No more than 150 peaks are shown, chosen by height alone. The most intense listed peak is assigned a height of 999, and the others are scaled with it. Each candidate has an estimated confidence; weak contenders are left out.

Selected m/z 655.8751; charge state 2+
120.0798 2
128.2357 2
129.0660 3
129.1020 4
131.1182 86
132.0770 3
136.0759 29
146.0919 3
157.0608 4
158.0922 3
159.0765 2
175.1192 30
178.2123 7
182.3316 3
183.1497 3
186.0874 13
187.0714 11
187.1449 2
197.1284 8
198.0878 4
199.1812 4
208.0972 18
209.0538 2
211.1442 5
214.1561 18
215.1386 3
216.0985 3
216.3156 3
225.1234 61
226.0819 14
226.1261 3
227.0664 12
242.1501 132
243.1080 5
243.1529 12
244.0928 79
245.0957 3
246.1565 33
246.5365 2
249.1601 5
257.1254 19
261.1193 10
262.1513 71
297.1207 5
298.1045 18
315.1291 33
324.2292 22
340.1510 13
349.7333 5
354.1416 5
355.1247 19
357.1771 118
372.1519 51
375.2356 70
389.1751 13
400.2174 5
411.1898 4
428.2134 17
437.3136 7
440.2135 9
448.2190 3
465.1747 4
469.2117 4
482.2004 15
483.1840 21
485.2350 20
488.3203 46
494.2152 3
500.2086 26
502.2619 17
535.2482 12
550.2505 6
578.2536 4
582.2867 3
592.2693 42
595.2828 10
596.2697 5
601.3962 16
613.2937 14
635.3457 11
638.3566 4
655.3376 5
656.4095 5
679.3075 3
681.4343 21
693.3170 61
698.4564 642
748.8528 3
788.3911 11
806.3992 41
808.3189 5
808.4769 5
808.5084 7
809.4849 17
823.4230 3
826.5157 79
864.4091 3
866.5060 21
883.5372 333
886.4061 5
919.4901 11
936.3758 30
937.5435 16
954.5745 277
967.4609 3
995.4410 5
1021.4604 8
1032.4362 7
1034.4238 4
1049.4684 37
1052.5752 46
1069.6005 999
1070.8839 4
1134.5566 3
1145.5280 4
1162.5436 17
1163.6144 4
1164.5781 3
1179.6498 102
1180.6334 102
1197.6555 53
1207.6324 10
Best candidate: IQDAGQPLLISR
Conf.: firm
PTMs: none
Chemical formula: C57H99N17O18
Mass error: +0.2 ppm
Intensity explained: 84%
Cleavages seen: 10 of 11
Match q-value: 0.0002
Protein match: Piwi-like protein Siwi (LOC113497222, A0A7E5VWI4)
Position in protein: 395-406
Order taken from the database: P7-L8
Peak labels:
int AG: 129.0660
y1-NH3: 158.0922
int DA-CO: 159.0765
y1: 175.1192
int PL-CO: 183.1497
int GQ: 186.0874
int DA: 187.0714
int PL: 211.1442
a2: 214.1561
int QD-CO: 216.0985
b2-NH3: 225.1234
b2-NH3 13C: 226.1261
b2: 242.1501
b2 13C: 243.1529
int QD: 244.0928
int QD 13C: 245.0957
int AGQ: 257.1254
y2: 262.1513
int QDA: 315.1291
int PLL: 324.2292
b3-NH3: 340.1510
y6^2+: 349.7333
b3: 357.1771
int QDAG: 372.1519
y3: 375.2356
a4: 400.2174
b4-NH3: 411.1898
b4: 428.2134
int PLLI: 437.3136
b5: 485.2350
y4: 488.3203
b6-H2O: 595.2828
b6-NH3: 596.2697
b6: 613.2937
y6-NH3: 681.4343
b7-NH3: 693.3170
y6: 698.4564
b8-NH3: 806.3992
y7-H2O: 808.5084
y7-NH3: 809.4849
y7: 826.5157
y8-NH3: 866.5060
y8: 883.5372
b9-NH3: 919.4901
y9-NH3: 937.5435
y9: 954.5745
y10-NH3: 1052.5752
y10: 1069.6005
y11-H2O: 1179.6498
y11-NH3: 1180.6334
y11: 1197.6555

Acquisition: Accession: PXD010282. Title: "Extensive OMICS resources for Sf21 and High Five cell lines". The study covers Spodoptera frugiperda and Trichoplusia ni. Experimental condition: strain: High Five; material: cells; extract: tryptic peptides, high pH reversed-phase prefractionated; method: MaxQuant Andromeda peak list, HCD FTMS. Digestion was done with trypsin. Fragment peaks have been charge-reduced to 1+ wherever their charge could be determined.